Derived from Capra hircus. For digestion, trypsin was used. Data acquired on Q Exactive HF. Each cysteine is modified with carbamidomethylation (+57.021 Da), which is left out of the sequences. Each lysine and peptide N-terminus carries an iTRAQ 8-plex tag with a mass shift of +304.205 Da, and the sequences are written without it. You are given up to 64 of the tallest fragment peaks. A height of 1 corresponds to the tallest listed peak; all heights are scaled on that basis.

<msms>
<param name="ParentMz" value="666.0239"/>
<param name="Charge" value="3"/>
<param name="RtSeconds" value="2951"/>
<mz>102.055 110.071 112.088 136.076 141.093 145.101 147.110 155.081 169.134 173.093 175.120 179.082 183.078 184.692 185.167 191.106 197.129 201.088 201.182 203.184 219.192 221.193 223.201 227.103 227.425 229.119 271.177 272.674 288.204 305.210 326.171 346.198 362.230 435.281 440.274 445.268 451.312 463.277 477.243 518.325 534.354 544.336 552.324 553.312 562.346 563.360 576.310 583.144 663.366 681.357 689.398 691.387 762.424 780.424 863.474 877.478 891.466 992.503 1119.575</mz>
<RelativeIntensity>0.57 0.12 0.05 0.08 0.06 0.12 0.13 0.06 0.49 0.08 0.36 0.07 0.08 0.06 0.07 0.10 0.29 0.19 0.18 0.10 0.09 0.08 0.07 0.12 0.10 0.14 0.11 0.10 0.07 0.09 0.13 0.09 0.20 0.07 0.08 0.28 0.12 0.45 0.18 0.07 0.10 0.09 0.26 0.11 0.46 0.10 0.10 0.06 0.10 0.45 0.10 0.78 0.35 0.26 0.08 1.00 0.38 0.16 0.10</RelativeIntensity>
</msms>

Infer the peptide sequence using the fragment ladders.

The 3+ precursor at m/z 666.0239 corresponds to a neutral mass of 1995.050 Da.

We read the y series from the C-terminus, starting from water plus a proton (19.018):
y1 175.120: +156.102 = R
y2 288.204: +113.084 = L/I
y4 552.324: +264.120 = a gap that could be T + Y
y5 681.357: +129.033 = E
y6 780.424: +99.067 = V
y7 877.478: +97.054 = P
y8 992.503: +115.025 = D
Mass difference, last y ion to MH+: 1003.55 = a gap that this step does not resolve

In the b series, reading runs from the N-terminus and begins at a proton (1.007):
b1 362.230: +361.223 = G with the terminal +304.21
b2 463.277: +101.047 = T
b3 562.346: +99.069 = V
b4 691.387: +129.041 = E
b5 762.424: +71.037 = A
b6 891.466: +129.042 = E
b8 1119.575: +228.109 = a gap that could be D + L/I, or E + V, or M + P

From b 891.466, y 992.503 and the neutral mass: 113.10 = L/I

Together the steps give GTVEAELDPVE<gap 264.120>LR, with each open stretch written as its mass. Read L as L or I.

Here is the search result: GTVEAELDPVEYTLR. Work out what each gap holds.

YT accounts for the 264.120 gap (calc. 264.111).
Peptide mass: 1995.047 Da (calculated).

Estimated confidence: 0.99
Peak identities: Imm-E = 102.06; Imm-R-17 = 112.09; Imm-Y = 136.08; int PV-28 = 169.13; int EA-28 = 173.09; y_1 = 175.12; int EA-18 = 183.08; int PV = 197.13; int EA = 201.09; int VE = 229.12; y_2-17 = 271.18; y_2 = 288.20; tag ion = 305.21; int LDP = 326.17; b_1 = 362.23; a_2 = 435.28; b_2-18 = 445.27; b_2 = 463.28; a_3 = 534.35; b_3-18 = 544.34; y_4 = 552.32; b_3 = 562.35; y_5 = 681.36; b_4 = 691.39; b_5 = 762.42; y_6 = 780.42; a_6 = 863.47; y_7 = 877.48; b_6 = 891.47; y_8 = 992.50; b_8 = 1119.58